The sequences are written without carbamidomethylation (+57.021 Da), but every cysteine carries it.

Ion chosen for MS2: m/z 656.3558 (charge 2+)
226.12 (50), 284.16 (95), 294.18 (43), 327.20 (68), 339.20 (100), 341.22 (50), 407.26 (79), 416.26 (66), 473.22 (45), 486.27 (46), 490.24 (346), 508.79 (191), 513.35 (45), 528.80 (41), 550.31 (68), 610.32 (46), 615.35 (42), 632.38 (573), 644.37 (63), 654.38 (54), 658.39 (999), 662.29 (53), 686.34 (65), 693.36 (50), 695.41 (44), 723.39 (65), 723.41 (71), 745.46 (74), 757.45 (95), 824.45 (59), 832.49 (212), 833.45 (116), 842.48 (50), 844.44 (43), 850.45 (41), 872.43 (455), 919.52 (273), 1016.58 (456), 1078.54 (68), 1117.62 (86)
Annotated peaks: y4 (490.24), y6 +GD (662.29), y8 +PL (872.43), b4 (327.20), b10 (919.52)
Interpretation: AVVGLPLGDPSMR (prob. 0.90)
Share of listed intensity explained: 22%
Bonds covered: 5 of 12
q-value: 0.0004
Measured neutral mass: 1310.697 Da
Residues the ladder does not order: A1-G4, P6-L7, G8-D9, S11-R13

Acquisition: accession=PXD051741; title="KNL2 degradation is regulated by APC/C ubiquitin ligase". The sample derives from Arabidopsis thaliana. Proteolytic enzyme: trypsin. Acquisition instrument: maXis.